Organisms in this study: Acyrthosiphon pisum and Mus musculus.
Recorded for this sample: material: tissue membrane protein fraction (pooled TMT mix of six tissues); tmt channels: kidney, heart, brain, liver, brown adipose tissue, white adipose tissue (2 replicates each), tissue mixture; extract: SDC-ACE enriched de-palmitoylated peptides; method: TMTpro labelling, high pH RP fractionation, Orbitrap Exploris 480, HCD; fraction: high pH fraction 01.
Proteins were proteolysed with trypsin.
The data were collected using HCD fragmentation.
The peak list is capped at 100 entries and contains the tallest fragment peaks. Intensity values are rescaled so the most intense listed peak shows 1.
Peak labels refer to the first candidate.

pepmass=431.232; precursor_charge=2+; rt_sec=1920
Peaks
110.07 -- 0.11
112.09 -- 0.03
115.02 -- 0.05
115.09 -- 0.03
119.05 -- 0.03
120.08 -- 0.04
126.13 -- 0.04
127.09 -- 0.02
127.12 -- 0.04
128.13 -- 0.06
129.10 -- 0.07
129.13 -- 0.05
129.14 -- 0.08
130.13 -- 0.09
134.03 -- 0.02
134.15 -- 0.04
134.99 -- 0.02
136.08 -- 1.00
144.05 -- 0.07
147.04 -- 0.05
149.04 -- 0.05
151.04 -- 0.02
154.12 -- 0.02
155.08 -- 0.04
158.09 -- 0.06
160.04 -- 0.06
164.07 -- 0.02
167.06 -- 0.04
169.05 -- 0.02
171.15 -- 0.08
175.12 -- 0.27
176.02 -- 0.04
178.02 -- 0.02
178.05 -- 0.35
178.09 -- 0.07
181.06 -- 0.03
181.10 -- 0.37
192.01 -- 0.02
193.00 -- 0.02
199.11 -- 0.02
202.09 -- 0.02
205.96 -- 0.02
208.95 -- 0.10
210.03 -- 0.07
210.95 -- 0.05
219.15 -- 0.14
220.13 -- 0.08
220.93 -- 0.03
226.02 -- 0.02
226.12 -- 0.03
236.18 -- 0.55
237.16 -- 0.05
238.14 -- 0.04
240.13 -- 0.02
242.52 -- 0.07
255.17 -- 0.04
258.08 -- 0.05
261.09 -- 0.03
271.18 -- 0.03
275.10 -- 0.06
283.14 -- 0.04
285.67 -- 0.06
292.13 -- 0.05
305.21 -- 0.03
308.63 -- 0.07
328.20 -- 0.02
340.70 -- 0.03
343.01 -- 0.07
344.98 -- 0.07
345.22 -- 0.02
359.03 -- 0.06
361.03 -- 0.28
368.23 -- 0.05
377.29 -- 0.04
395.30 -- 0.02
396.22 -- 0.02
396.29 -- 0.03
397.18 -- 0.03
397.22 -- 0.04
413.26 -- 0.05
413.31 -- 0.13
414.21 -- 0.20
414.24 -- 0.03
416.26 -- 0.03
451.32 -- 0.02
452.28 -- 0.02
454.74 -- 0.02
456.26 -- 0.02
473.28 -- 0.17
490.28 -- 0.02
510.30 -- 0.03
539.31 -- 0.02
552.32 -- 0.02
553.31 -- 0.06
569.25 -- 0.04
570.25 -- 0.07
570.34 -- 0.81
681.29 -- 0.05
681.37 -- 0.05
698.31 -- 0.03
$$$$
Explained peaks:
112.09 → Imm-R-NH3
136.08 → Imm-Y
158.09 → y(1)-NH3
175.12 → y(1)
226.12 → internal PGA
271.18 → y(2)-NH3
275.10 → b(2)-NH3
283.14 → internal QPG
285.67 → y(6)++
292.13 → b(2)
328.20 → y(3)-NH3
345.22 → y(3)
396.22 → internal PGAGL
416.26 → y(4)
456.26 → y(5)-NH3
473.28 → y(5)
553.31 → y(6)-NH3
570.34 → y(6)
681.37 → y(7)-NH3
Matches:
* YQPGAGLR (confidence 0.98)
PTMs: none; Intensity explained: 36%; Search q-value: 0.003; Protein: Sphingosine 1-phosphate receptor 5 (S1pr5, Q91X56); Species: Mus musculus; Order not fixed by the main ion series: Y1-Q2, G6-L7